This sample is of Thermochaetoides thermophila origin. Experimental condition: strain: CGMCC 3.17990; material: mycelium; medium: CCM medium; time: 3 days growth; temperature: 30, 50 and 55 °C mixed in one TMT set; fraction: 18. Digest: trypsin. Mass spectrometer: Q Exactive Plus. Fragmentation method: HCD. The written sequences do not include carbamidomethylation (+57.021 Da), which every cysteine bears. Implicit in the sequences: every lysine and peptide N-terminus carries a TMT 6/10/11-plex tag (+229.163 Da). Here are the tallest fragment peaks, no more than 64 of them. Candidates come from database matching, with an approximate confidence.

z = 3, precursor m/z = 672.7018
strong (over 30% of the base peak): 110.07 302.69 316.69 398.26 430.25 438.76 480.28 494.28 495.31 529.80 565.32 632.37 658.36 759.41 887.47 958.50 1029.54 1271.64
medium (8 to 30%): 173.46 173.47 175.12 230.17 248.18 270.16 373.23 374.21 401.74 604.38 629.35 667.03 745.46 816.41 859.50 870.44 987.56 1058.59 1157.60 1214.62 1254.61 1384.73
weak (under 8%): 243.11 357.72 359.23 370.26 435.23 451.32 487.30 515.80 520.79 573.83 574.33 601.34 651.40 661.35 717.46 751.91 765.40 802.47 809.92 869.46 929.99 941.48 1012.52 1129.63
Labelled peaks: y1 +R = 175.12 | y3 +AQ = 374.21 | y4 +L = 487.30 | y5 +N = 601.34 | y6 +G = 658.36 | y7 +T = 759.41 | y8 +Q = 887.47 | y9 +A = 958.50 | y10 +A = 1029.54 | y11 +Q = 1157.60 | y12 +G = 1214.62 | y13 +G = 1271.64 | y14 +L = 1384.73 | y16(2+) +PH = 809.92 | b2 +PA = 398.26 | b3 +P = 495.31 | b4 +H = 632.37 | b4(2+) = 316.69 | b5 +L = 745.46 | b5(2+) = 373.23 | b6 +G = 802.47 | b6(2+) = 401.74 | b7 +G = 859.50 | b7(2+) = 430.25 | b8 +Q = 987.56 | b8(2+) = 494.28 | b9 +A = 1058.59 | b9(2+) = 529.80 | b10 +A = 1129.63 | b10(2+) = 565.32 | b11(2+) +Q = 629.35 | b14(2+) +TGN = 765.40 | y8-H2O = 869.46 | y8-NH3 = 870.44 | y8-H2O(2+) = 435.23 | y9-NH3 = 941.48 | y10-NH3 = 1012.52 | y13-NH3 = 1254.61 | b9-H2O(2+) = 520.79 | a2 = 370.26 | a4 = 604.38 | a5 = 717.46 | precursor-NH3(3+) = 667.03 | int GGQ = 243.11 | imm(H) = 110.07 | tag ion = 230.17
Peptide matches:
1. PAPHLGGQAAQTGNLAQR	near certain
Mods: only the fixed ones; Molecular formula: C83[13C]4H143N28[15N]O26; Monoisotopic mass: 2015.0864 Da; Precursor mass error: -1.4 ppm; Intensity explained: 84%; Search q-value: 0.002; Source protein: LsmAD domain-containing protein (CTHT_0015730, G0S224); Taxon: Chaetomium thermophilum; Observed mass: 2015.084 Da; Stretches of unproven order: P1-A2, A16-Q17